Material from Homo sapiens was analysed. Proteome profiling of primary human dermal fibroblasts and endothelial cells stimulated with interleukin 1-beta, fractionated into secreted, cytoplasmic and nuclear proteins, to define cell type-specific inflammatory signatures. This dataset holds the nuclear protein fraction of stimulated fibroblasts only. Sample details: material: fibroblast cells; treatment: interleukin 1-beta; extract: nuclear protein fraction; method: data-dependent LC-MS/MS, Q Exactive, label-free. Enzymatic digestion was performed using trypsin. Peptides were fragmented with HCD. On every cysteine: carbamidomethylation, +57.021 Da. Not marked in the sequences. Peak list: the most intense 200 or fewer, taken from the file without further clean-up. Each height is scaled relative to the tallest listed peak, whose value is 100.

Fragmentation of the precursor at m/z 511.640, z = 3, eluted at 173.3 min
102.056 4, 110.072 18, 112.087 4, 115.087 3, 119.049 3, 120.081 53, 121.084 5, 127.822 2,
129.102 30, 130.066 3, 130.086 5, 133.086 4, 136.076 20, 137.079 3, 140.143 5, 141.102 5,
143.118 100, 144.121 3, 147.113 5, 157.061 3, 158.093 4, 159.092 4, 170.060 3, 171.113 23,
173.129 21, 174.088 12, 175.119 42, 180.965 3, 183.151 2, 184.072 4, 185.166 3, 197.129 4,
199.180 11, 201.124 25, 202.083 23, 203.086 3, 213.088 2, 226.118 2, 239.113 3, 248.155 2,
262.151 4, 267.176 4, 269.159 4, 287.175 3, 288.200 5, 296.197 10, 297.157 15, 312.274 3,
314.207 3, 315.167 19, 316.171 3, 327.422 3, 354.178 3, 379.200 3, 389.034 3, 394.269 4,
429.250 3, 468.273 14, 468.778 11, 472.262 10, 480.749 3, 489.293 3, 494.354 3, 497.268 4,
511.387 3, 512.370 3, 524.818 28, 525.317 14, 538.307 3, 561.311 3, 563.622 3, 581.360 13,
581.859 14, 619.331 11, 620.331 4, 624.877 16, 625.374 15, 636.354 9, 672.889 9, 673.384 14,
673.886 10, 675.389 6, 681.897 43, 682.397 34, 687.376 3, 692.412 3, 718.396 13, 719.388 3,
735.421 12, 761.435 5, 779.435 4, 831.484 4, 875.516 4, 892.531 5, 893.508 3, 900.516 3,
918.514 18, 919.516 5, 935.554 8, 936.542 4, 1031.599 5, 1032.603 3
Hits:
1) AVNSIISIVFGTRR 90%
Modified residues: none | Calculated mass: 1531.8835 Da | Bonds covered: 9 of 13 | From protein: Transcription elongation factor, mitochondrial (TEFM, Q96QE5) | Order taken from the database: A1-V2, S7-I8, G11-R13
Fragment ions: 175.12 (y1), 489.29 (y4), 636.35 (y5), 735.42 (y6), 935.55 (y8), 468.27 (y8^2+), 524.82 (y9^2+), 581.36 (y10^2+), 624.88 (y11^2+), 681.90 (y12^2+), 171.11 (b2), 158.09 (y1-17), 472.26 (y4-17), 619.33 (y5-17), 718.40 (y6-17), 831.48 (y7-17), 918.51 (y8-17), 1031.60 (y9-17), 672.89 (y12-18^2+), 673.38 (y12-17^2+), 354.18 (b4-18), 143.12 (a2), 173.13 (internal-SI-28), 174.09 (internal-NS-28), 184.07 (internal-NS-18), 201.12 (internal-SI), 202.08 (internal-NS), 296.20 (internal-SII-18), 297.16 (internal-NSI-18), 314.21 (internal-SII), 315.17 (internal-NSI), 112.09 (imm(R-17)), 120.08 (imm(F)), 121.08 (imm(F) iso1), 144.12 (a2 iso1), 203.09 (internal-NS iso1), 316.17 (internal-NSI iso1), 468.78 (y8^2+ iso1), 525.32 (y9^2+ iso1), 581.86 (y10^2+ iso1), 620.33 (y5-17 iso1), 625.37 (y11^2+ iso1), 673.89 (y12-17^2+ iso1), 682.40 (y12^2+ iso1), 919.52 (y8-17 iso1), 1032.60 (y9-17 iso1)